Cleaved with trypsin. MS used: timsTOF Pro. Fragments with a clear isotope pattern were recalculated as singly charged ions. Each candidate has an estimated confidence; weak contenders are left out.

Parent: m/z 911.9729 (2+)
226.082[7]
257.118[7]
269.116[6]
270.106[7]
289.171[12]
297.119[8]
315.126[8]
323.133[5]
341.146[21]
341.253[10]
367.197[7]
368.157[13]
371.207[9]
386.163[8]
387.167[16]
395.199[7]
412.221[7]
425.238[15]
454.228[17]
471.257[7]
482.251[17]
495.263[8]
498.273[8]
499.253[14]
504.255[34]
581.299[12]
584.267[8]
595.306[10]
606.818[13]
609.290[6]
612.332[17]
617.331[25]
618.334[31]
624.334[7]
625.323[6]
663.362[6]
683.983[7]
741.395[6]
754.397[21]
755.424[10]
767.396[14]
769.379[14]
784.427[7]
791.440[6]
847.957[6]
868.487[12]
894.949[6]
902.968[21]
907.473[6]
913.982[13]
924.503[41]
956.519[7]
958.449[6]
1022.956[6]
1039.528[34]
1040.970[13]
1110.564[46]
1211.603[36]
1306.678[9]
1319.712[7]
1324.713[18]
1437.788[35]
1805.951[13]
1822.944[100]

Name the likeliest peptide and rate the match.
ENAALLTAN(+0.98)GLHLSQNR
Posterior probability: 0.99
Other candidates: nothing close

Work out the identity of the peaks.
1822.944 parent, 1110.564 y10, 924.503 y8, 1211.603 y11, 1437.788 y13, 504.255 y4, 1039.528 y9, 617.331 y5, 754.397 y6, 902.968 parent-H2O²⁺, 1324.713 y12, 612.332 b6, 767.396 b8-NH3, 499.253 b5, 368.157 b4-H2O, 595.306 b6-NH3, 1306.678 y12-H2O, 386.163 b4, 297.119 b3-H2O, 315.126 b3, 784.427 b8, 1319.712 b13, 471.257 a5, 226.082 b2-H2O, 907.473 y8-NH3

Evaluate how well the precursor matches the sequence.
By calculation the m/z is 911.9739, which means an error of -1.1 ppm.

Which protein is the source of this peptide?
Synaptopodin (SYNPO, Q8N3V7), residues 276 to 292.

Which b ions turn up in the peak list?
b3, b4, b5, b6, b8 and b13.

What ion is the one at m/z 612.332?
At m/z 612.332 the ion is b6, which denotes the first 6 residues (ENAALL), charge 1+.